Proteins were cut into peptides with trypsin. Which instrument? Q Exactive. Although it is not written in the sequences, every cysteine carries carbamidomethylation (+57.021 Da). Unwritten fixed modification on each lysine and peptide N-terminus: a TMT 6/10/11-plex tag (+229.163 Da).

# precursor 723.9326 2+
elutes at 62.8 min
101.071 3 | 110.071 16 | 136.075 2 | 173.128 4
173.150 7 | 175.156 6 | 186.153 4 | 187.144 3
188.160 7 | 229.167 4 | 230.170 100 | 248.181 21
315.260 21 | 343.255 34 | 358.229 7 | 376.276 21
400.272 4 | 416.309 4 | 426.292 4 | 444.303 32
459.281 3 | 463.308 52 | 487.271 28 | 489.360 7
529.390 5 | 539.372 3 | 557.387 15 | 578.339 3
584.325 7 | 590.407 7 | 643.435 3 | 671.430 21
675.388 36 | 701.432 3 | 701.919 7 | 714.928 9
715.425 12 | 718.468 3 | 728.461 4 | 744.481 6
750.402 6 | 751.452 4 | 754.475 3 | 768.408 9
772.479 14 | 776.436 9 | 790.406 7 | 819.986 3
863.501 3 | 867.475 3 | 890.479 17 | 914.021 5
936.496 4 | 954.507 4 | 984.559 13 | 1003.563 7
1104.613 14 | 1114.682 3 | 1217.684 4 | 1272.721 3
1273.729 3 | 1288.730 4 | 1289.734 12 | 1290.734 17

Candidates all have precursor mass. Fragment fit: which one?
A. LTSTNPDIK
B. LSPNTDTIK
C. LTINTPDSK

Candidate C: LTINTPDSK. Count of matched b and y ions: 7 for A, 5 for B and 14 for C.

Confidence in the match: very high
Fragment ions: {"tag ion": 230.17, "a1": 315.26, "b1": 343.26, "y1": 376.28, "a2": 416.31, "b2-H2O": 426.29, "b2": 444.30, "y2": 463.31, "a3": 529.39, "b3-H2O": 539.37, "b3": 557.39, "y3": 578.34, "a4": 643.44, "b4": 671.43, "y4": 675.39, "parent-H2O(2+)": 714.93, "parent-NH3(2+)": 715.43, "a5": 744.48, "b5": 772.48, "y5": 776.44, "y6": 890.48, "b7": 984.56, "y7": 1003.56, "y8": 1104.61}